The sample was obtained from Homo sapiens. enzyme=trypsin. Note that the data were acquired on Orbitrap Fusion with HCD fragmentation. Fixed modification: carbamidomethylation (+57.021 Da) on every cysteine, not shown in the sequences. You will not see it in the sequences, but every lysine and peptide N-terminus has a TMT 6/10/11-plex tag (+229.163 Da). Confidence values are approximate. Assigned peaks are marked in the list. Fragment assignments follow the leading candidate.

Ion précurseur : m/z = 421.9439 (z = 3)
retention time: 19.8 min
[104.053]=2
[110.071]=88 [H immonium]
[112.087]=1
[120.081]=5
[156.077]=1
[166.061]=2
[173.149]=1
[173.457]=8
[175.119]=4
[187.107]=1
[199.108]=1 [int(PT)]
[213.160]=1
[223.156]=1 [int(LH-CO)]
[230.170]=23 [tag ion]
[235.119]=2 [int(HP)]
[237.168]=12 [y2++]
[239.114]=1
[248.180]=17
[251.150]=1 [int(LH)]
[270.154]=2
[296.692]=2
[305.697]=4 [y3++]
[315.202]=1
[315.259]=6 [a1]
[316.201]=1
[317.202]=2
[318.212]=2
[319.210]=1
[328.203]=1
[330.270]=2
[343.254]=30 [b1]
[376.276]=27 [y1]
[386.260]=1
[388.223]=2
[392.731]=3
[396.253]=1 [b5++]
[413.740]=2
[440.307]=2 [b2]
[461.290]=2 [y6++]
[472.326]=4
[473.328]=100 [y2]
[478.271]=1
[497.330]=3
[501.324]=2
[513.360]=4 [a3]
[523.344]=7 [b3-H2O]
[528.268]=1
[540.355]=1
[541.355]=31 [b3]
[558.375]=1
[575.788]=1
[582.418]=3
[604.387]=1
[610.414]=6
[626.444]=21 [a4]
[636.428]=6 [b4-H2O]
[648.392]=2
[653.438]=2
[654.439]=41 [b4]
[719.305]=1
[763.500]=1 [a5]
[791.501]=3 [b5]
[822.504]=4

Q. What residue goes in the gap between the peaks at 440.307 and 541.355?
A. Taking the difference yields 101.048, in agreement with threonine (T), residue mass 101.048.

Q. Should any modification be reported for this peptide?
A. No, nothing to report.

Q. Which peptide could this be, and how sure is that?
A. LPTLHPK (confident)

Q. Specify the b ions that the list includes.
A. b1, b2, b3, b4 and b5.

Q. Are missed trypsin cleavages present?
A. None.